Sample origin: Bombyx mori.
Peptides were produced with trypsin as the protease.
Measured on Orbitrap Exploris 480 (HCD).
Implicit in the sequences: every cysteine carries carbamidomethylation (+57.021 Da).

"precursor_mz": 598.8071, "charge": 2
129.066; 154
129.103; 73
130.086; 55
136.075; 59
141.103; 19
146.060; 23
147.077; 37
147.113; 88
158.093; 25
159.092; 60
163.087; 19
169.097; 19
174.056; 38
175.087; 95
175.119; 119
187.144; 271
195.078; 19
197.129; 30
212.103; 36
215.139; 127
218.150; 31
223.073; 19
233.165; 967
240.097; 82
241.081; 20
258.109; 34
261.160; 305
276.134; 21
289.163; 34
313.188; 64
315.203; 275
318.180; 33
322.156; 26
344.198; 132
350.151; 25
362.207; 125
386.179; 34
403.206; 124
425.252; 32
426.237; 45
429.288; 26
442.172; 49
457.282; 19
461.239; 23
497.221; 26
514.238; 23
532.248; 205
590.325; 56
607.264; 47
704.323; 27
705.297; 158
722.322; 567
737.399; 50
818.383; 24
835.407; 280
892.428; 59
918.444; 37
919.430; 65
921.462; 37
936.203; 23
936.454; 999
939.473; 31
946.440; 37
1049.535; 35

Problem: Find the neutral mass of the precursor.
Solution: 1195.600 Da, obtained as 2 × (m/z − 1.00728).

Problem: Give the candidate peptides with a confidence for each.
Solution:
1) FITLW[Trp->Kynurenin]ENNR: 90%

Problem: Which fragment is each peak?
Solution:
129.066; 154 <?>
129.103; 73 <?>
130.086; 55 <?>
136.075; 59 <?>
141.103; 19 <?>
146.060; 23 <?>
147.077; 37 <?>
147.113; 88 <?>
158.093; 25 <y1-NH3+>
159.092; 60 <Imm-W>
163.087; 19 <?>
169.097; 19 <?>
174.056; 38 <?>
175.087; 95 <?>
175.119; 119 <y1+>
187.144; 271 <internal-IT-CO>
195.078; 19 <?>
197.129; 30 <internal-IT-H2O>
212.103; 36 <?>
215.139; 127 <internal-IT>
218.150; 31 <?>
223.073; 19 <?>
233.165; 967 <a2+>
240.097; 82 <?>
241.081; 20 <?>
258.109; 34 <?>
261.160; 305 <b2+>
276.134; 21 <?>
289.163; 34 <y2+>
313.188; 64 <?>
315.203; 275 <?>
318.180; 33 <?>
322.156; 26 <?>
344.198; 132 <b3-H2O+>
350.151; 25 <?>
362.207; 125 <b3+>
386.179; 34 <y3-NH3+>
403.206; 124 <y3+>
425.252; 32 <?>
426.237; 45 <?>
429.288; 26 <?>
442.172; 49 <?>
457.282; 19 <b4-H2O+>
461.239; 23 <?>
497.221; 26 <?>
514.238; 23 <y4-H2O+>
532.248; 205 <y4+>
590.325; 56 <?>
607.264; 47 <?>
704.323; 27 <?>
705.297; 158 <y5-NH3+>
722.322; 567 <y5+>
737.399; 50 <?>
818.383; 24 <y6-NH3+>
835.407; 280 <y6+>
892.428; 59 <?>
918.444; 37 <y7-H2O+>
919.430; 65 <y7-NH3+>
921.462; 37 <?>
936.203; 23 <?>
936.454; 999 <y7+>
939.473; 31 <?>
946.440; 37 <?>
1049.535; 35 <y8+>